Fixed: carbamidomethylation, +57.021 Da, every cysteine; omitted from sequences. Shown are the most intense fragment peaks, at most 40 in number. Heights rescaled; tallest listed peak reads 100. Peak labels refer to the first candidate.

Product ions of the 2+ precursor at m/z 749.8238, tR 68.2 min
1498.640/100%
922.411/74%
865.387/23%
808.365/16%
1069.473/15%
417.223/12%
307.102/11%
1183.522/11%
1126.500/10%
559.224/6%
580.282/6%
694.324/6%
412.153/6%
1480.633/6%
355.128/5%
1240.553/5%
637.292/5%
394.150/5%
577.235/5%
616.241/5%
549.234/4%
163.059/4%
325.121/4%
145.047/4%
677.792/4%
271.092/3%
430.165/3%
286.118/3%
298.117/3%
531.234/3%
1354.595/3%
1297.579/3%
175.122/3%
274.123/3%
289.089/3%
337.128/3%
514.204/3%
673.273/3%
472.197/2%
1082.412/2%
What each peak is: y1 +R at 175.122, y4 +GGQ at 417.223, y5 +Y at 580.282, y7 +GG at 694.324, y9 +GG at 808.365, y10 +G at 865.387, y11 +G at 922.411, y12 +F at 1069.473, y13 +G at 1126.500, y14 +G at 1183.522, y15 +G at 1240.553, y16 +G at 1297.579, y17 +G at 1354.595, y17²⁺ at 677.792, b7 at 430.165, b8 +F at 577.235, b15 at 1082.412, b5-H2O at 298.117, b7-H2O at 412.153, b8-H2O at 559.224, b9-H2O at 616.241, b10-H2O at 673.273, precursor at 1498.640
Peptide call: SGGGGGGFGGGGGGYGGQR (0.99)
Error: -1.0 ppm; Intensity explained: 82%; Backbone bonds with an ion: 13 of 18; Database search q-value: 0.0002; Order not shown by the fragments: S1-G2, G16-Q18

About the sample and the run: Sample details: organism: Hordeum vulgare; strain: Golden Promise; material: embryo; extract: phosphopeptide enrichment (HAMMOC, titania). Enzymatic digestion was performed using trypsin. Instrument | TripleTOF 5600.